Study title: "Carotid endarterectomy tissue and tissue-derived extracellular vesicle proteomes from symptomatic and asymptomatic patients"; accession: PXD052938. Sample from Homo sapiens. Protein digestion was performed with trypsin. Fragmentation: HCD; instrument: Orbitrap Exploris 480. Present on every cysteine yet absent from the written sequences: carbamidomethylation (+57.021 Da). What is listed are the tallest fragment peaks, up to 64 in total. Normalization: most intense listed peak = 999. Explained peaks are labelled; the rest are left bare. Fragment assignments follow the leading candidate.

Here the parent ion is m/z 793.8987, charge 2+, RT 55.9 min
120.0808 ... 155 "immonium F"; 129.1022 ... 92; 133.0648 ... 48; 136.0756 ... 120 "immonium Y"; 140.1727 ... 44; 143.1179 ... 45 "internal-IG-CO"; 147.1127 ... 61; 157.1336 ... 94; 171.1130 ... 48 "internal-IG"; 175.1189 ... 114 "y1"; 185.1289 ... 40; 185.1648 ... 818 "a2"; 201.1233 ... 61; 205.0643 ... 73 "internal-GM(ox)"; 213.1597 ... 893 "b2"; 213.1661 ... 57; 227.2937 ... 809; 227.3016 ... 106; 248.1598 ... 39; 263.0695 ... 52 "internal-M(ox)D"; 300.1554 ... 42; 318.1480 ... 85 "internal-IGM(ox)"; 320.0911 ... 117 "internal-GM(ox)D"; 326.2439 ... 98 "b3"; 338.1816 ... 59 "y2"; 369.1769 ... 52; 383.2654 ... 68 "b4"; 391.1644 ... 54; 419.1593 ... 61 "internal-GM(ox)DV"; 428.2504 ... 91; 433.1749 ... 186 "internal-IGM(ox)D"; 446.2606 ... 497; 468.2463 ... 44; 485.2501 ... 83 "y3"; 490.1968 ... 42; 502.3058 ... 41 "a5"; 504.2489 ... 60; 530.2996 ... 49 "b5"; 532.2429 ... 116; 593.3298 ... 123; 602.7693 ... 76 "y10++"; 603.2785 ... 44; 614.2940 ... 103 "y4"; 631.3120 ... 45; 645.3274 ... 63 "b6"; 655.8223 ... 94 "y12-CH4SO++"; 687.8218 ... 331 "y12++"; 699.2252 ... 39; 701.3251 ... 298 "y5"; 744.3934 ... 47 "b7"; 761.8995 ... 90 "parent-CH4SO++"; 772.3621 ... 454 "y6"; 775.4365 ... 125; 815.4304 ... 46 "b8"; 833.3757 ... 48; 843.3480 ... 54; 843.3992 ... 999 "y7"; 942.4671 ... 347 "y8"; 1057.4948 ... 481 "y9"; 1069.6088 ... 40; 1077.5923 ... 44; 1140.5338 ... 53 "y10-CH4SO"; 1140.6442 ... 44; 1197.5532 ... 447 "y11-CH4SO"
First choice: IVIGM(ox)DVAASEFYR, probability 99%
Mods: oxidation on M5 | Elemental formula: C71H111N17O22S | Calculated monoisotopic mass: 1585.7810 Da | Share of listed intensity explained: 70% | Backbone bonds with an ion: 12 of 13 | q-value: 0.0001 | From protein: Gamma-enolase (ENO2, P09104) | Taxon: Homo sapiens | Order taken from the database: I1-V2